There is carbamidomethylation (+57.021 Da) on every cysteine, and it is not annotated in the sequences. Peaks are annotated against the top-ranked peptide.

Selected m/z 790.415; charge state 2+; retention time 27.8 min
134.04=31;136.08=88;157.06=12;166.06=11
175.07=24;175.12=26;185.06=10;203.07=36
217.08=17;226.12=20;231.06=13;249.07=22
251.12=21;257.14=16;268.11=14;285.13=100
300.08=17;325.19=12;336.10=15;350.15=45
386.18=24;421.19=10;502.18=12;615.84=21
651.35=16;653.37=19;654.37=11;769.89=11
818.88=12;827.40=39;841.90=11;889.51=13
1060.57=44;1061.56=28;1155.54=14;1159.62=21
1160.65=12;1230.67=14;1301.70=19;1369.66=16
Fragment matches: 175.12 -> y1; 653.37 -> y5; 889.51 -> y7; 1060.57 -> y9; 1159.62 -> y10; 1230.67 -> y11; 615.84 -> y11 2+; 1301.70 -> y12; 651.35 -> y12 2+; 350.15 -> b3; 421.19 -> b4; 251.12 -> a2
Call: MFAAVGNHVVELHR, confident
Modifications: none | Monoisotopic mass: 1578.8089 Da | Share of listed intensity explained: 29% | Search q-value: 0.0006 | Organism: Escherichia coli | Measured neutral mass: 1578.815 Da

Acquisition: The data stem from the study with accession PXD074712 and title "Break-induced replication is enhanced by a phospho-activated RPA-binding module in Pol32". The study covers Escherichia coli and Saccharomyces cerevisiae. Sample details: material: recombinant Trx-Pol32 RBM (aa 248-264) fusion protein expressed in E. coli; treatment: in vitro kinase reaction with TAP-tagged Cdc7. For digestion, trypsin was used. The spectra come from Orbitrap Exploris 480, and fragmentation was by HCD.